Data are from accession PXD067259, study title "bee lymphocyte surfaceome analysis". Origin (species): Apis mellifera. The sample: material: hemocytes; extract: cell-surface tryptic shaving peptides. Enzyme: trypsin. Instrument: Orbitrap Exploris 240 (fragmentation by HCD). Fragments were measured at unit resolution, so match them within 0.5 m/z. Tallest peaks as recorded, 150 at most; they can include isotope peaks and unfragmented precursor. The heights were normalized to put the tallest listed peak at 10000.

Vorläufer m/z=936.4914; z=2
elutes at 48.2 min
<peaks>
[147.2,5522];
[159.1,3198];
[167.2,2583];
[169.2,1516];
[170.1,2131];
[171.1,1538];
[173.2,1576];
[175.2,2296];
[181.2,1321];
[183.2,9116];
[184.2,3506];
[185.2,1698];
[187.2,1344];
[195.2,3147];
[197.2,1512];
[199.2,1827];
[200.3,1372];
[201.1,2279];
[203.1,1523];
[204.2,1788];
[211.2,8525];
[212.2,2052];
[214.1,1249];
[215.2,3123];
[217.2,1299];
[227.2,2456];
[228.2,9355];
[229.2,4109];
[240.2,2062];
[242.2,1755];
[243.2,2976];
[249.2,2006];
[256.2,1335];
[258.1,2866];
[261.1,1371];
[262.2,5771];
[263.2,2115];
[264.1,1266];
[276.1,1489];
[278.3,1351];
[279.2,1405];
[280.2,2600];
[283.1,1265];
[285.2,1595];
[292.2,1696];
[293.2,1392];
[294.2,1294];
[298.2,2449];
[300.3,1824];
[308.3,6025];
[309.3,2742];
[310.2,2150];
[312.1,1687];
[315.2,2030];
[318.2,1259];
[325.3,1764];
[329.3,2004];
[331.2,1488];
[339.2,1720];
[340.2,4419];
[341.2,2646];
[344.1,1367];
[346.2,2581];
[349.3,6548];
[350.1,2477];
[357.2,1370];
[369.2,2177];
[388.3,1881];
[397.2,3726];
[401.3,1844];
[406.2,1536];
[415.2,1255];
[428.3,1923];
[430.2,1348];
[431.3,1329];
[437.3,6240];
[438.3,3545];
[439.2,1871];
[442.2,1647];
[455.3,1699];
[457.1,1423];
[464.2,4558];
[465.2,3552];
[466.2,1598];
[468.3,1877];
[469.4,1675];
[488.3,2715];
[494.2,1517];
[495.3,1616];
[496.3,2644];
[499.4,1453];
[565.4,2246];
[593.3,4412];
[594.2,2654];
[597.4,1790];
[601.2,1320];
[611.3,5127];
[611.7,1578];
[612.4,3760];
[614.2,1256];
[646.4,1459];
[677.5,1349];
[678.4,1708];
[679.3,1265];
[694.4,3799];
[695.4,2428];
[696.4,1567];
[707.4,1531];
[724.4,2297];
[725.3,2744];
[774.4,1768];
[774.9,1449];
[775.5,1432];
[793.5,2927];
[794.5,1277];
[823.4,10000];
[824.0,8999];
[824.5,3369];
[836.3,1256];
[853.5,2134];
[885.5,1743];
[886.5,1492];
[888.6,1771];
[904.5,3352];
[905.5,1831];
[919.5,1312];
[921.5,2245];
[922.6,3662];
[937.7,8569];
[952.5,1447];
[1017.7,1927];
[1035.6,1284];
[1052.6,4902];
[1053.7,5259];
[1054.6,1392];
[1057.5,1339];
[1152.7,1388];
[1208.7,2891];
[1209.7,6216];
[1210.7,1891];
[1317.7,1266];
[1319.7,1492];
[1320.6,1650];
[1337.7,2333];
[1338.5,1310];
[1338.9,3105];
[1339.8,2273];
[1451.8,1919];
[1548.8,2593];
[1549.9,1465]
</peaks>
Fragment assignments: 147.2 y1; 262.2 y2; 349.3 y3; 464.2 y4; 611.3 y5; 724.4 y6; 1052.6 y9; 1208.7 y11; 1337.7 y12; 228.2 b2; 325.3 b3; 921.5 b9; 331.2 y3-H2O; 707.4 y6-NH3; 1319.7 y12-H2O; 1320.6 y12-NH3; 211.2 b2-NH3; 308.3 b3-NH3; 646.4 b6-H2O; 904.5 b9-NH3; 905.5 b9-NH3 isotope; 1338.5 y12 isotope
Interpretation: INPPLEGVTVQIFDSDK (99%)
Molecular formula: C84H134N20O28
Monoisotopic mass: 1870.9676 Da
Explained intensity: 22%
Bond coverage: 12 of 16
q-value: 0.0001
From protein: Nodal modulator 3 isoform X1 (LOC725048, A0A7M7MPF9)
Species: Apis mellifera
Observed mass: 1870.968 Da